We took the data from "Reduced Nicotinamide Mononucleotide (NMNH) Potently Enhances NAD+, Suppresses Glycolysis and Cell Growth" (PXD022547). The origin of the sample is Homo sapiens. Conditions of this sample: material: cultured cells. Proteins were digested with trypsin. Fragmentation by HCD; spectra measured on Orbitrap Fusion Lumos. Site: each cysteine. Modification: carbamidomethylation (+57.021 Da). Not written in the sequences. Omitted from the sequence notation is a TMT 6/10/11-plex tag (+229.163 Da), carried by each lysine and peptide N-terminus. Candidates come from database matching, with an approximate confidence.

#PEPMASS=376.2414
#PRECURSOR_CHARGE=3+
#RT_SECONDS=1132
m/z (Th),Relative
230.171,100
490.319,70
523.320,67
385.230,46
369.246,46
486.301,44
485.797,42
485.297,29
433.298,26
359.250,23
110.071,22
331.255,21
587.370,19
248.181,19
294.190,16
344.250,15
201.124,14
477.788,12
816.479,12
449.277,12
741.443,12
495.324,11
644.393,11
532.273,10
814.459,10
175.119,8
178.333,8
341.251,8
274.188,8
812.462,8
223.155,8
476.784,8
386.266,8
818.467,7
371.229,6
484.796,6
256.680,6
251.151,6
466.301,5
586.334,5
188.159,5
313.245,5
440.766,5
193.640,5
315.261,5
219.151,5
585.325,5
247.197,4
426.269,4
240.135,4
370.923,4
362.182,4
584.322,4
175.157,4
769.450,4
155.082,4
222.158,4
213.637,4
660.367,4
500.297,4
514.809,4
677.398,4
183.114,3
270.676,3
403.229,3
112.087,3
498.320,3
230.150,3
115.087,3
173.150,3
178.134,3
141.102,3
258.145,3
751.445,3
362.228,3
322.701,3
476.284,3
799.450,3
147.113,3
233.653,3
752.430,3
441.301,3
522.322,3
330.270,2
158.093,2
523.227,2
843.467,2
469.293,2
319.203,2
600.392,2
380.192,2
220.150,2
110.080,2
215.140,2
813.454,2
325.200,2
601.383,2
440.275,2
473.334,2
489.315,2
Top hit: RPGPGGK - confident
Mods: only the fixed ones
Molecular formula: C44[13C]8H89N13[15N]2O12
Matched intensity: 38%
Source protein: Protein PRRC2A (PRRC2A, P48634)
Protein positions: 1398-1404
Order not fixed by the main ion series: none
What each peak is: {"433.298": "y_2", "490.319": "y_3", "587.370": "y_4", "294.190": "y_4²⁺", "644.393": "y_5", "322.701": "y_5²⁺", "741.443": "y_6", "371.229": "y_6²⁺", "193.640": "b_1²⁺", "270.676": "b_3²⁺", "319.203": "b_4²⁺", "751.445": "b_6", "359.250": "y_1-NH3", "466.301": "b_2-NH3", "233.653": "b_2-NH3²⁺", "523.320": "b_3-NH3", "677.398": "b_5-NH3", "112.087": "imm. R-NH3", "230.171": "tag ion"}